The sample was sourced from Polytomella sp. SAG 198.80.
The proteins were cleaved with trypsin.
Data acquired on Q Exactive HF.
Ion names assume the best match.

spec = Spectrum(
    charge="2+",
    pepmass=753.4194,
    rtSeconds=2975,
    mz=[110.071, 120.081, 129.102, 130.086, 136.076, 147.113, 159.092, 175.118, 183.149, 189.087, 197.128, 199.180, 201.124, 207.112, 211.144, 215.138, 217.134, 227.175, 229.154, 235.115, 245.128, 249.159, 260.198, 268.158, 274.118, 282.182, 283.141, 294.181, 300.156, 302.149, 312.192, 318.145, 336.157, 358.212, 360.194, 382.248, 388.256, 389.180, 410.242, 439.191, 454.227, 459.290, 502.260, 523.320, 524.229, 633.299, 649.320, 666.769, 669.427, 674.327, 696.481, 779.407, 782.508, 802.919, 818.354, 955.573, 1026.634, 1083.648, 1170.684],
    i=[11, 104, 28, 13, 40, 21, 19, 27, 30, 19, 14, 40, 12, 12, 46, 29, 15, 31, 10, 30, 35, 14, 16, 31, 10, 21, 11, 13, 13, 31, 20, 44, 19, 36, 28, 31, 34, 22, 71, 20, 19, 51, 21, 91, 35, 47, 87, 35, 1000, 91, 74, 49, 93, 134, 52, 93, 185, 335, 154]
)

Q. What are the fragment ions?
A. 147.113 is y1; 260.198 is y2; 388.256 is y3; 459.290 is y4; 669.427 is y6; 782.508 is y7; 1026.634 is y9; 1083.648 is y10; 1170.684 is y11; 189.087 is b2; 336.157 is b3; 129.102 is y1-H2O; 130.086 is y1-NH3; 318.145 is b3-H2O; 183.149 is internal IP-CO; 211.144 is internal IP; 217.134 is internal PF-CO; 245.128 is internal PF; 282.182 is internal PLA; 302.149 is internal GPF; 358.212 is internal PFI; 389.180 is internal FSGP; 410.242 is internal PLAQ; 523.320 is internal PLAQL; 120.081 is immonium F

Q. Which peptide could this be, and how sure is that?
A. TSFSGPFIPLAQLK [almost certain, 99%]

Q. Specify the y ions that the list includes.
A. y1, y2, y3, y4, y6, y7, y9, y10 and y11.

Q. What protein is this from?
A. Uncharacterized protein (PPAR00522_LOCUS21329, A0A7S0VPK2, Polytomella parva), residues 59 to 72.